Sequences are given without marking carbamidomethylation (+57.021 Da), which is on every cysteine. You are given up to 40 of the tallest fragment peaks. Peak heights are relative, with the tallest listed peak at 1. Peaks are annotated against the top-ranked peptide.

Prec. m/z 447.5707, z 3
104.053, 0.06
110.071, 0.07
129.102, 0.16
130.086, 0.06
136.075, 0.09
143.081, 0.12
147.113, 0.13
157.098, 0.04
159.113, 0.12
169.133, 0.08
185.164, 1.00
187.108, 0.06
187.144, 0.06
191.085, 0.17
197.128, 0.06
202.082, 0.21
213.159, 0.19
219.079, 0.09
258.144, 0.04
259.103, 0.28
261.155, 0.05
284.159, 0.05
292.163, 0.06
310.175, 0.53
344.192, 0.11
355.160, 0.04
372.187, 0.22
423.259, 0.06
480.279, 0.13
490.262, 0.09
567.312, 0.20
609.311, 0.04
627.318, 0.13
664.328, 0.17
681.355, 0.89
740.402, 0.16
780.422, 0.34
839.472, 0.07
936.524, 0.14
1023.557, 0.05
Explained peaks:
- Imm-M, 104.053
- Imm-H, 110.071
- y1-H2O+, 129.102
- y1-NH3+, 130.086
- y1+, 147.113
- a2+, 159.113
- b2+, 187.108
- y2+, 261.155
- SPV internal, 284.159
- y3-NH3+, 372.187
- y4+, 490.262
- y5-H2O+, 609.311
- y5+, 627.318
- y6+, 740.402
- y7+, 839.472
- y8+, 936.524
- y9+, 1023.557
Putative IDs:
- VSMSPVLHTQNK (confidence 99%)
Formula: C57H97N17O18S | Monoisotopic mass: 1339.6918 Da | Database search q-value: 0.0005

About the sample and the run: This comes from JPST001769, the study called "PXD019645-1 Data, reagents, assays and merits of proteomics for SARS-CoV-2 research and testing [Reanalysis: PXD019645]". Digestion enzyme: trypsin. Source instrument: Orbitrap Fusion Lumos.